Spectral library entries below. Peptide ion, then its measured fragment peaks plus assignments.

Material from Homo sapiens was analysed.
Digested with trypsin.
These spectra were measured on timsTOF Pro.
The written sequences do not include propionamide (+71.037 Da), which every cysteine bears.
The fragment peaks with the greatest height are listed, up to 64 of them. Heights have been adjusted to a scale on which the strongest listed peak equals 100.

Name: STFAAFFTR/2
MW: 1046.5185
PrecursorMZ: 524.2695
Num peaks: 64
199.08 2
235.11 3
242.11 2
245.14 3
250.13 3
259.14 2 y2-NH3
260.15 3
267.15 3
276.17 2 y2
290.15 3 internal FAA
302.11 2
318.14 9 b3-H2O
320.16 2 internal TFA
322.17 2
336.16 3 b3
357.22 2
366.18 2 internal AFF
374.15 3
388.20 4
389.18 5 b4-H2O
399.22 3
400.69 2
406.21 7 y3-NH3
407.20 3 b4
407.21 3
409.23 6
421.73 2
423.23 15 y3
429.20 2
431.20 3
435.74 2
442.20 2
450.28 2
459.26 3
459.55 3
467.24 2
470.22 2
472.19 2
492.23 2
494.24 3
515.26 4 precursor-H2O^2
532.33 2
535.27 2
552.30 2 y4-H2O
553.28 4 y4-NH3
570.31 54 y4
606.31 3
607.29 2 b6-H2O
641.34 87 y5
650.35 2
651.31 2
679.34 2
682.38 2
696.36 3
712.38 100 y6
712.41 2
718.40 11
751.43 2
815.44 7
842.42 2 y7-NH3
859.45 72 y7
861.48 2
942.51 2
971.48 2
Certainty: 0.99

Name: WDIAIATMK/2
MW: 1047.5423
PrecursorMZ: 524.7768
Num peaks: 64
274.12 8 a2
284.12 10
285.09 33
302.11 17 b2
344.16 9
362.22 10
370.18 9
374.24 10
379.20 25 y3
391.25 8
402.67 10
406.21 8
408.23 35
425.24 8
432.22 10
436.22 10
450.24 42 y4
462.23 10
469.21 21
469.74 8
470.22 14
475.31 16
486.66 8
488.25 12
492.29 11
492.30 8
503.29 11
510.31 9
532.33 15
549.26 17
563.32 30 y5
564.32 10
565.33 8
570.30 21
574.36 16
585.33 9
592.31 8
595.35 10
596.37 10
602.35 17
609.76 11
619.24 8
634.36 43 y6
636.36 13
641.34 43
657.38 15
658.37 27
661.37 10
673.42 14
674.43 13
683.34 12
712.38 65
718.39 100
737.37 8
739.41 25
742.46 9
747.44 50 y7
810.45 19
815.44 99
823.44 8
859.44 43
862.47 51 y8
885.48 20
980.54 11
Certainty: 0.99

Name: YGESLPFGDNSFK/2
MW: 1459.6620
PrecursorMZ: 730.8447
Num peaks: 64
221.09 2 b2
256.09 3
274.11 6
284.17 4
294.18 2 y2
312.16 2
318.18 3
322.14 2 a3
330.13 2
342.17 2
346.18 17
350.14 6 b3
358.18 4
359.19 2
369.18 5
381.23 15
389.22 2
389.26 2
392.15 3
403.20 2
409.18 3 a4
417.18 4 internal PFGD
417.21 16
418.20 11
419.16 12 b4-H2O
437.17 13 b4
456.22 5 y8^2
487.22 4
495.26 8 y4
502.30 3
504.25 13 y9-NH3^2
506.25 2
514.19 2
522.26 18 a5
531.22 5 internal PFGDN
532.24 3 b5-H2O
544.29 2
550.25 6 b5
600.24 2
618.25 2
631.34 3
632.33 3
667.31 15 y6
714.39 7
715.40 7
737.33 2
765.32 2
783.33 3
814.38 13 y7
829.42 14
893.42 5 y8-H2O
894.40 3 y8-NH3
911.43 100 y8
930.47 26
942.46 3
975.04 3
1024.51 9 y9
1043.55 10
1111.54 14 y10
1114.59 8
1116.58 3
1241.59 2
1261.66 7
1297.60 5 y12
Certainty: 0.99